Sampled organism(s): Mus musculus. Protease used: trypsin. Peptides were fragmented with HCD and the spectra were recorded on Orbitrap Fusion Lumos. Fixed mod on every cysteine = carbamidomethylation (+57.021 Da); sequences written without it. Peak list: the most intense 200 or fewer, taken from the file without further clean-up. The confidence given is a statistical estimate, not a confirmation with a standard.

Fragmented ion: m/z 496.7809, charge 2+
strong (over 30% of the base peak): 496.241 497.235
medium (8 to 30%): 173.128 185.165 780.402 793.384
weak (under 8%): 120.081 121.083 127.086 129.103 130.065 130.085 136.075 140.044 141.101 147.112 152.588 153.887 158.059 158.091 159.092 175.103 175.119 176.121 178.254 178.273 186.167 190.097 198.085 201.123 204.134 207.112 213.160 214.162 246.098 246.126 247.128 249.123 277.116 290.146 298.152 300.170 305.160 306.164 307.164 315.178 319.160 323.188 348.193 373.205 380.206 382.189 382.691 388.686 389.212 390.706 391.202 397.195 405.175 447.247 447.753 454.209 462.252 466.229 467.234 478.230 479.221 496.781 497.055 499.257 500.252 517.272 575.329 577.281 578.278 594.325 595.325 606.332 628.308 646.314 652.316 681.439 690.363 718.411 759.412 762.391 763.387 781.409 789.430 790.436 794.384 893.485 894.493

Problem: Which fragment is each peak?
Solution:
ion	m/z
y1 +K	147.112
y2 +G	204.134
y3 +D	319.160
y4 +F	466.229
y5 +K	594.325
y6 +W	780.402
y6++	390.706
y7 +L	893.485
y7++	447.247
b2 +VL	213.160
b6	789.430
y1-H2O	129.103
y1-NH3	130.085
y6-H2O	762.391
y6-NH3++	382.189
a2	185.165
precursor++	496.781
int LW	300.170
int WK	315.178
int WKF	462.252
int LWKF	575.329
imm. F	120.081
imm. W	159.092
imm. F iso1	121.083
a2 iso1	186.167
b2 iso1	214.162
y6-NH3++ iso1	382.691
y4 iso1	467.234
y5 iso1	595.325
y6-H2O iso1	763.387
y6 iso1	781.409
b6 iso1	790.436
y7 iso1	894.493

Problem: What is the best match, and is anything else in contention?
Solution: {"VLWKFDGK": "confident, 99%"}

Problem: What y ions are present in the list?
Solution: y1, y2, y3, y4, y5, y6 and y7.